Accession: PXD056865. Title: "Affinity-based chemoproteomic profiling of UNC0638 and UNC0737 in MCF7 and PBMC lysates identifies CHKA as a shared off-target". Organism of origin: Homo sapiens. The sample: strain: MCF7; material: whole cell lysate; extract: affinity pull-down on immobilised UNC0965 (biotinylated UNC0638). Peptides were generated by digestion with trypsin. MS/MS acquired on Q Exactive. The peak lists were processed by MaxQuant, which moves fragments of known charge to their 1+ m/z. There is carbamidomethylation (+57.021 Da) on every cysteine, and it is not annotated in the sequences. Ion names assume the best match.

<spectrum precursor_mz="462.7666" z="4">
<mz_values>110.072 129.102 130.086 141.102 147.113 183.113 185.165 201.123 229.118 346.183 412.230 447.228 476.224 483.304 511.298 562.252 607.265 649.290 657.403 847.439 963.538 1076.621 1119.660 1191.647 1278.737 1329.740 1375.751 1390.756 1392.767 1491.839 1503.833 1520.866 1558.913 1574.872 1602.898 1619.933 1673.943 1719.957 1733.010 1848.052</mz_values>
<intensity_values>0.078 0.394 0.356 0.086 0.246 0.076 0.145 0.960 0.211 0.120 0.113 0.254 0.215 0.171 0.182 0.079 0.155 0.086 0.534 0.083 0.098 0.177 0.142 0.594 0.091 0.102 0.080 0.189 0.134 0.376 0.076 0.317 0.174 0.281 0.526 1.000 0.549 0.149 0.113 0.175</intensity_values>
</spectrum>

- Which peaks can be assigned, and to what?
  147.113 y1 +K
657.403 y6
1278.737 y11
1520.866 y13 +IE
1619.933 y14 +V
1733.010 y15 +L
229.118 b2 +DL
1076.621 b9
1191.647 b10 +D
129.102 y1-H2O
130.086 y1-NH3
1390.756 y12-NH3
1503.833 y13-NH3
201.123 a2
1848.052 p
412.230 internal SRPA

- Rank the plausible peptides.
    DLVIERPRPDSRPAVK (0.99)

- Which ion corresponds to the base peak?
  m/z 1619.933 = y14; the last 14 residues (VIERPRPDSRPAVK), charge 1+.